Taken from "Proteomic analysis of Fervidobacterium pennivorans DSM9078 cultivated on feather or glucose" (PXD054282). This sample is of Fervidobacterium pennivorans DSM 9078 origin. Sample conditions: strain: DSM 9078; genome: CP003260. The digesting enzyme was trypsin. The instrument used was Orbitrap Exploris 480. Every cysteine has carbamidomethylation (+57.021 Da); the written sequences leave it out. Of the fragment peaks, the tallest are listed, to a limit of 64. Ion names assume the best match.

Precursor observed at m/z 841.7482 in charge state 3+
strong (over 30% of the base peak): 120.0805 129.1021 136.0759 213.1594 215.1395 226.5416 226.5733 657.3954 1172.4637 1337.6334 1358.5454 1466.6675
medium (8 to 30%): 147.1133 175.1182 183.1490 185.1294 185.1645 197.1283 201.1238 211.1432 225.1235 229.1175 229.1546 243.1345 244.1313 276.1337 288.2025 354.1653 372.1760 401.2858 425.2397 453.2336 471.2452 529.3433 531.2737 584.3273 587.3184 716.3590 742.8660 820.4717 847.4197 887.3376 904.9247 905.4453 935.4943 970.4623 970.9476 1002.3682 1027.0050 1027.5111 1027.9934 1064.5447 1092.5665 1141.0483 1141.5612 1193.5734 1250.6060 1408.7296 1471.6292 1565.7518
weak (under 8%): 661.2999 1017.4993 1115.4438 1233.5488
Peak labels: 136.0759 imm(Y), 175.1182 y1, 185.1645 int(VL-CO), 201.1238 int(EV-CO), 213.1594 int(VL), 215.1395 a2, 225.1235 b2-H2O, 229.1175 int(EV), 243.1345 b2, 288.2025 y2, 354.1653 b3-H2O, 372.1760 b3, 401.2858 y3, 453.2336 b4-H2O, 471.2452 b4, 529.3433 y4, 584.3273 b5, 657.3954 y5, 820.4717 y6, 847.4197 y14^2, 904.9247 y15^2, 935.4943 y7, 970.4623 y16^2, 1027.0050 y17^2, 1027.5111 y17^2 M+1, 1064.5447 y8, 1141.0483 y19^2, 1193.5734 y9, 1250.6060 y10, 1337.6334 y11, 1466.6675 y12, 1565.7518 y13
Best candidate: ELEVLMDKVESGEEDYQQILR
How sure: 99%
Calculated mass: 2522.2210 Da
Mass error: +0.7 ppm
Explained intensity: 53%
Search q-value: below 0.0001
Protein: Reverse gyrase (rgy, H9UDK4)
Organism: Fervidobacterium pennivorans
Neutral mass: 2522.223 Da
Residues the ladder does not order: E1-L2